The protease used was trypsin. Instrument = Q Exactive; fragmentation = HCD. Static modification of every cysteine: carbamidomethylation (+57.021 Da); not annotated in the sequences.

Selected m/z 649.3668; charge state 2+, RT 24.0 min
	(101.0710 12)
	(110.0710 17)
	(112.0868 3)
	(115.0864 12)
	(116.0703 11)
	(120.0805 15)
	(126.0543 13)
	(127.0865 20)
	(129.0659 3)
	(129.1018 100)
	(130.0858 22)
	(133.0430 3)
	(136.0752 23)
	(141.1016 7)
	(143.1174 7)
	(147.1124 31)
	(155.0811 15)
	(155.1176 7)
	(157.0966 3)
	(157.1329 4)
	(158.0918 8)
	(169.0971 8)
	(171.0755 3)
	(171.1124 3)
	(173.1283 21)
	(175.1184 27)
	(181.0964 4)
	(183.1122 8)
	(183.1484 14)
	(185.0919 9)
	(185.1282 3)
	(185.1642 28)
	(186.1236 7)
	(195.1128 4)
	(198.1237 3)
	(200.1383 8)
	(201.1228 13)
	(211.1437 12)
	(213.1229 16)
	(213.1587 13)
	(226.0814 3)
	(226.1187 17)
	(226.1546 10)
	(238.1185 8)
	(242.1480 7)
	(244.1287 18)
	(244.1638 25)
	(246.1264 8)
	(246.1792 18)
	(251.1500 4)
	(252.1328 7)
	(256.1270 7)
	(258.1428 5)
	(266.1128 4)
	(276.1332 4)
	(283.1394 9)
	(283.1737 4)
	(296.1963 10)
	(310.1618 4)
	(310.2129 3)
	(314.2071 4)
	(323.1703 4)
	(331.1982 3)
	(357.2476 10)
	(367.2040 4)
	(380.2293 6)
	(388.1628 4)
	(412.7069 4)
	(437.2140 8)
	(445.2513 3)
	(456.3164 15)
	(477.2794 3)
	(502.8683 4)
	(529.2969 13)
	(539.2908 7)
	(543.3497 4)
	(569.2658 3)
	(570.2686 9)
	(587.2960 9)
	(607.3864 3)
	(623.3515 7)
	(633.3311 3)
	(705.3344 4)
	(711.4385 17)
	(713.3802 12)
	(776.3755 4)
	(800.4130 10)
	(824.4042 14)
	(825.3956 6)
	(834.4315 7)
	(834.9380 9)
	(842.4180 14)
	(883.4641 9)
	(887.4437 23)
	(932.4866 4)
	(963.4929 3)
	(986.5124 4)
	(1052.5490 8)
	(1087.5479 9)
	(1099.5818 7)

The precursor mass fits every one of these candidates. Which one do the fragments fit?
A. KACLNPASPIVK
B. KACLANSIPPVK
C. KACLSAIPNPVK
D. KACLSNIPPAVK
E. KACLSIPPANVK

(A)

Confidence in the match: secure, 99%
Assigned peaks: 129.10 [y1-H2O], 130.09 [y1-NH3], 133.04 [immonium C(cam)], 147.11 [y1], 183.11 [b2-NH3], 200.14 [b2], 246.18 [y2], 412.71 [b8-H2O 2+], 456.32 [y4], 543.35 [y5], 570.27 [b5-NH3], 587.30 [b5], 711.44 [y7], 824.40 [b8-H2O], 825.40 [b8-NH3], 842.42 [b8], 1052.55 [b10]